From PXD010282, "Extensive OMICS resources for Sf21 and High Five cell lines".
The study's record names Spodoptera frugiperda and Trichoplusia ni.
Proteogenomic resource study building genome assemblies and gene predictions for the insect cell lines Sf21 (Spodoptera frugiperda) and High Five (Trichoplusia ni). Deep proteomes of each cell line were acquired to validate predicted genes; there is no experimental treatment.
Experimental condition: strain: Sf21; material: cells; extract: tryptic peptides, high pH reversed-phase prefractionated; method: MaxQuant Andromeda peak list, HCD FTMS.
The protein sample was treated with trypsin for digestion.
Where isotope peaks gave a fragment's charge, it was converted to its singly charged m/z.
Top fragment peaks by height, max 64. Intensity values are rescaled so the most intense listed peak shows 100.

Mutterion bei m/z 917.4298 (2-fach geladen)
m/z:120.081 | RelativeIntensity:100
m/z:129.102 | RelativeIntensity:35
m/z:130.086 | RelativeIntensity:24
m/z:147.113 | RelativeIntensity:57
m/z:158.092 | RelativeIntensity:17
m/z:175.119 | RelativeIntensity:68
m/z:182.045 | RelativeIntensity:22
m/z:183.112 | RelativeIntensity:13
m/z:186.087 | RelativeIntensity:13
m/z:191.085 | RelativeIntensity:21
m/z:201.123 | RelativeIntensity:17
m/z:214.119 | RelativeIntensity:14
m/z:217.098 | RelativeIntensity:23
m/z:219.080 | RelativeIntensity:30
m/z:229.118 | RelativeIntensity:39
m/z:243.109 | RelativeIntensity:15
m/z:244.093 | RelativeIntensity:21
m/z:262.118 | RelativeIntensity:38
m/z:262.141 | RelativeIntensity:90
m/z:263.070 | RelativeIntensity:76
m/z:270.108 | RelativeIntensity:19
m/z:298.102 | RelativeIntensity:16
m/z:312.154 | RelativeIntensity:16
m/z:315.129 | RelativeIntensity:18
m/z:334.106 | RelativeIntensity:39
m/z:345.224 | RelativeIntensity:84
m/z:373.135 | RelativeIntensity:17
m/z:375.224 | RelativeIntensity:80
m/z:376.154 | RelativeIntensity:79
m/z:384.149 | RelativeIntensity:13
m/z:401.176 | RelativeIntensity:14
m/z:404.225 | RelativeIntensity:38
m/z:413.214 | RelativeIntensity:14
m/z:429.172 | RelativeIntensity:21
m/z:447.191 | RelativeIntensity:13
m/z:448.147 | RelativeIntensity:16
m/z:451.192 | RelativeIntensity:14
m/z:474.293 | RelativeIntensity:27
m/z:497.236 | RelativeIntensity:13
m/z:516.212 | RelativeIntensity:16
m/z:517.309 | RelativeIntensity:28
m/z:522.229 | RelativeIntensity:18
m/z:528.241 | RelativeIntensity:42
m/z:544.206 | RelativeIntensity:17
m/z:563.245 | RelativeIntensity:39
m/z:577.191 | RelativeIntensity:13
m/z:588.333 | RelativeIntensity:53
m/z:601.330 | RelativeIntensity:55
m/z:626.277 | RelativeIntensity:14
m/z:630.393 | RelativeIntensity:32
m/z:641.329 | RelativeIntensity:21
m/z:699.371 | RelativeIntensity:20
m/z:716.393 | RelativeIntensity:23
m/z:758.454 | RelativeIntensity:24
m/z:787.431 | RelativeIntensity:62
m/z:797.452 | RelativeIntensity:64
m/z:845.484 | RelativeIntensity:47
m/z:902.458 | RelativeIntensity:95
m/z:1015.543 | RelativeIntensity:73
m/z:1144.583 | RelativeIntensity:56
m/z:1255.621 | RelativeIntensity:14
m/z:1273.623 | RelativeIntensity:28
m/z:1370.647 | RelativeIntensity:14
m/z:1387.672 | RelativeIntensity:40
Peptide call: IDM[+15.9949]ANEEIDAQNVIDK 99%
Modifications: oxidation on M3; Mass error: -0.6 ppm; Bond coverage: 14 of 15; Neutral mass: 1832.845 Da; Residues the ladder does not order: I1-D2
Peaks accounted for: 129.10 y1-H2O | 130.09 y1-NH3 | 147.11 y1 | 158.09 int AN-CO | 186.09 int AN | 191.09 int M[+15.9949]A-CO | 201.12 a2 | 214.12 int NV | 219.08 int M[+15.9949]A | 229.12 b2 | 243.11 int QN | 244.09 int NE | 262.14 y2 | 263.07 int DM[+15.9949] | 312.15 b3-CH4SO | 315.13 int ANE | 334.11 int DM[+15.9949]A | 373.14 int NEE | 375.22 y3 | 376.15 b3 | 413.21 int AQNV | 429.17 int DAQN | 447.19 b4 | 448.15 int DM[+15.9949]AN | 474.29 y4 | 497.24 b5-CH4SO | 544.21 b5-NH3 | 588.33 y5 | 626.28 b6-CH4SO | 699.37 y6-NH3 | 716.39 y6 | 787.43 y7 | 902.46 y8 | 1015.54 y9 | 1144.58 y10 | 1255.62 y11-H2O | 1273.62 y11 | 1370.65 y12-NH3 | 1387.67 y12